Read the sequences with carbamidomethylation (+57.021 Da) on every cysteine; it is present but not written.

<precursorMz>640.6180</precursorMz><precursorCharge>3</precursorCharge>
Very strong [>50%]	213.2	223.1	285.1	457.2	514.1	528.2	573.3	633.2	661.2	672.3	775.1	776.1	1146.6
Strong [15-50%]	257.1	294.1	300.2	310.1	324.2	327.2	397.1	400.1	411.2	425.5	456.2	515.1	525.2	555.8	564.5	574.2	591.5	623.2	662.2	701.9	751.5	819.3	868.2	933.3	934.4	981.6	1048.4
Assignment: HFDGGFNPDNFFNTYK
Confidence: almost certain, 99%
Precursor error: +2.5 ppm
Intensity explained: 44%
Cleavages seen: 13 of 15
From protein: SPbeta prophage-derived uncharacterized membrane protein YomJ (yomJ, O31975)
Residues: 64-79
Organism: Bacillus subtilis
Precursor neutral mass: 1918.832 Da
Order taken from the database: H1-F2, Y15-K16
Fragment assignments: 257.1 a2 | 285.1 b2 | 310.1 y2 | 400.1 b3 | 411.2 y3 | 457.2 b4 | 514.1 b5 | 515.1 b5 13C | 525.2 y4 | 573.3 y9^2 | 661.2 b6 | 662.2 b6 13C | 672.3 y5 | 819.3 y6 | 933.3 y7 | 1048.4 y8

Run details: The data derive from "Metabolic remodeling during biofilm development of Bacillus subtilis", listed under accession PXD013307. Organism of origin: Bacillus subtilis subsp. subtilis NCIB 3610 = ATCC 6051 = DSM 10. The peptides come from proteins digested with trypsin. Fragmentation type: HCD. Fragments were measured at unit resolution, so match them within 0.5 m/z.